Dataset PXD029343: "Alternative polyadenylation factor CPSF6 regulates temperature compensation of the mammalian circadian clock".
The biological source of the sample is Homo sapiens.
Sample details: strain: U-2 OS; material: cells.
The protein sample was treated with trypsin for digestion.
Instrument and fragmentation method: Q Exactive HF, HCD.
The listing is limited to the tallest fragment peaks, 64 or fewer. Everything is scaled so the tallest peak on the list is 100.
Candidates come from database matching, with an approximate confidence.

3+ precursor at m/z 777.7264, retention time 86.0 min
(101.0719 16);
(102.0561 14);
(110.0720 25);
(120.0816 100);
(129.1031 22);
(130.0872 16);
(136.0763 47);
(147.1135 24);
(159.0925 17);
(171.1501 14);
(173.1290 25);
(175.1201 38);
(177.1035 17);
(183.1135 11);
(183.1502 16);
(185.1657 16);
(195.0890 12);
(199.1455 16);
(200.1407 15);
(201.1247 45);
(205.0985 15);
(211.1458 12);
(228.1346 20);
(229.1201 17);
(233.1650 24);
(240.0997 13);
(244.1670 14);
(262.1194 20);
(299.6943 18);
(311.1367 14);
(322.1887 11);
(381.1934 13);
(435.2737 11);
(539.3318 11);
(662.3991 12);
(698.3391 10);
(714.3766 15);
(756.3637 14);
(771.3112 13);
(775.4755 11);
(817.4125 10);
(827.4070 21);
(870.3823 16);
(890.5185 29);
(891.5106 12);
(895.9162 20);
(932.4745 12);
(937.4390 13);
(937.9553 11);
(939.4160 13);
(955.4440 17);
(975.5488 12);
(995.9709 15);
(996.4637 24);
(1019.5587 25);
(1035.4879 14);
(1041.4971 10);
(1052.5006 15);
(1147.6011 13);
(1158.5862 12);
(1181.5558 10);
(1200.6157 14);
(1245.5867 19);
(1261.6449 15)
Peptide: GHLDSM(+15.99)NVSLNQEDLNLLFR
Conf.: 99%
Molecular formula: C99H159N29O34S
Calculated monoisotopic mass: 2330.1325 Da
Mass error: +10.7 ppm
Explained intensity: 33%
Bonds covered: 12 of 19
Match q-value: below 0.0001
Taxon: Homo sapiens
Observed mass: 2330.157 Da
Residues the ladder does not order: G1-H2, L3-N7, S9-L10, N16-L17
Peak annotations:
- immonium Q, 101.0719
- immonium E, 102.0561
- immonium H, 110.0720
- immonium F, 120.0816
- y1, 175.1201
- b2, 195.0890
- y2, 322.1887
- y3, 435.2737
- y5, 662.3991
- b7, 771.3112
- y6, 775.4755
- b8, 870.3823
- y7, 890.5185
- b9-H2O, 939.4160
- y8, 1019.5587
- b10-H2O, 1052.5006
- y9, 1147.6011
- y10, 1261.6449